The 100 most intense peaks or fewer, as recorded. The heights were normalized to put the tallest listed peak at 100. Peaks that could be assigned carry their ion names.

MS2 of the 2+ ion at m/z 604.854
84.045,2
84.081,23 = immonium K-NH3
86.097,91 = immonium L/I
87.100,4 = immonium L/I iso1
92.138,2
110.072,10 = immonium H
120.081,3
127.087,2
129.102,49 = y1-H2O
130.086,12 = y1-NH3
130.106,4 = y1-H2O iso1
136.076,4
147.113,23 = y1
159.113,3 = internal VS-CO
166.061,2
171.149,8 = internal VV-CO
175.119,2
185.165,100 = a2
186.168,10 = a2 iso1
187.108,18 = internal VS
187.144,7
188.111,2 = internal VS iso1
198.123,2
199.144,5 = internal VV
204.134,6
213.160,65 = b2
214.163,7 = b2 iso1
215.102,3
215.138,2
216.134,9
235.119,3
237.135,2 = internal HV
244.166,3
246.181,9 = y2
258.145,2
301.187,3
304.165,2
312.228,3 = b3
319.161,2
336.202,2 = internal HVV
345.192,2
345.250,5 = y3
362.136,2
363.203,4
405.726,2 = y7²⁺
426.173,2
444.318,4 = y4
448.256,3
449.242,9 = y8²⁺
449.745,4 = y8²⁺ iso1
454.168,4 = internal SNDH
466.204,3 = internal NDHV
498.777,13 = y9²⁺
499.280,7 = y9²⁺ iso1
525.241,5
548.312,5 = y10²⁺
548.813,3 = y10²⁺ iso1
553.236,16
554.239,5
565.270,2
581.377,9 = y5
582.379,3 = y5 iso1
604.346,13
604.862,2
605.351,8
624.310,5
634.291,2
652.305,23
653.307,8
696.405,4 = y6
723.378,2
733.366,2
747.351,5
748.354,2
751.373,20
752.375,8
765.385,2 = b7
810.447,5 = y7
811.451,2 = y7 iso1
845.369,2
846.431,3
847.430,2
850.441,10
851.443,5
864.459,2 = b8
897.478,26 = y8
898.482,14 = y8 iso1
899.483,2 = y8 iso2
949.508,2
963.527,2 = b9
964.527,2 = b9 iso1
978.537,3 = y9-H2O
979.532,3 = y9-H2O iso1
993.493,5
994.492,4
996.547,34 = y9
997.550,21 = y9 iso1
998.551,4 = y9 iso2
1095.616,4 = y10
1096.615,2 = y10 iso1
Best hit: IVVSNDHVVVK
Chance of being right: 0.99
PTMs: none; Molecular formula: C54H93N15O16; Explained intensity: 74%; Backbone bonds with an ion: 10 of 10; Protein match: Large ribosomal subunit protein uL10 (rpl10, O27717); Location: 151-161; Taxon: Methanothermobacter thermautotrophicus; Residues the ladder does not order: none

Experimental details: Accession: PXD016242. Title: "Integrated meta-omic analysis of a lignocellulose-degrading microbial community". Sample conditions: organism: SEM1b microbial consortium (Ruminiclostridium thermocellum, Coprothermobacter proteolyticus, Methanothermobacter thermautotrophicus and others); material: cells from culture; medium: spruce cellulose medium; time: 23 h. The digesting enzyme was trypsin. Acquired on Q Exactive with HCD.